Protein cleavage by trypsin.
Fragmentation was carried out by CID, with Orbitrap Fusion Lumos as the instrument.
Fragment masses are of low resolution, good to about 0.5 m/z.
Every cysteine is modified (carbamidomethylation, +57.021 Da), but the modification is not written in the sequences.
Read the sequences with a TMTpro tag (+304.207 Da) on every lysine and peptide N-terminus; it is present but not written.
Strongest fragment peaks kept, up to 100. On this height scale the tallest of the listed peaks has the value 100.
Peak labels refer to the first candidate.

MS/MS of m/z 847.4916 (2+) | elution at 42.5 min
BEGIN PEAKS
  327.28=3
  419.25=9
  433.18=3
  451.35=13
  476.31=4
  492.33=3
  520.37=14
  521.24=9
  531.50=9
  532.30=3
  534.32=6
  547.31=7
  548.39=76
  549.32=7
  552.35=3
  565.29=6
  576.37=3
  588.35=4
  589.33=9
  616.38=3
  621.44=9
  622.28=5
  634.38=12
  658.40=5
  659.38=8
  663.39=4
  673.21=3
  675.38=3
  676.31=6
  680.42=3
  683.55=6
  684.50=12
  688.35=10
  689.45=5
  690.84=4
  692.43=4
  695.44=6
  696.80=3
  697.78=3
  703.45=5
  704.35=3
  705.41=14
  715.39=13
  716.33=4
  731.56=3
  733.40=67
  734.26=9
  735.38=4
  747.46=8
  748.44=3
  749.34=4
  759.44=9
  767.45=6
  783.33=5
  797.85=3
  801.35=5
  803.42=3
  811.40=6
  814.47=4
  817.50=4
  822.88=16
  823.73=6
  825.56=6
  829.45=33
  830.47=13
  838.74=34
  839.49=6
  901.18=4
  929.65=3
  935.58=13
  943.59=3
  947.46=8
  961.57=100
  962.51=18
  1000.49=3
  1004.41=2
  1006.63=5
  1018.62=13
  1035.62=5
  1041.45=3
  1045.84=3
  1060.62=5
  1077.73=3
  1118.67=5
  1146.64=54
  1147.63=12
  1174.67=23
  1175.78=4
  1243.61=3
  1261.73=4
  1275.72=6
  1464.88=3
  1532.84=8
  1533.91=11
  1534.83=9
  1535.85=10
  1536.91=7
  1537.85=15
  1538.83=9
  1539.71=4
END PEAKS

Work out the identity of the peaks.
mz,ion
419.25,b1
451.35,y1
492.33,a2
520.37,b2
548.39,y2
549.32,y2 13C
589.33,a3
658.40,y3-18
659.38,y3-17
676.31,y3
688.35,b4
689.45,b4 13C
747.46,y4
748.44,y4 13C
759.44,b5
829.45,b6-17
830.47,b6-17 13C
838.74,precursor-18(2+)
935.58,y6
947.46,b7
1000.49,b8-18
1006.63,y7
1018.62,b8
1060.62,y8-17
1077.73,y8
1118.67,a9
1146.64,b9
1147.63,b9 13C
1174.67,y9
1175.78,y9 13C
1243.61,b10
1275.72,y10

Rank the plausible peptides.
NTPAASTAQPK, probability 99%

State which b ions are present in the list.
b1, b2, b4, b5, b7, b8, b9 and b10.

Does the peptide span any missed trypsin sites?
No missed cleavages.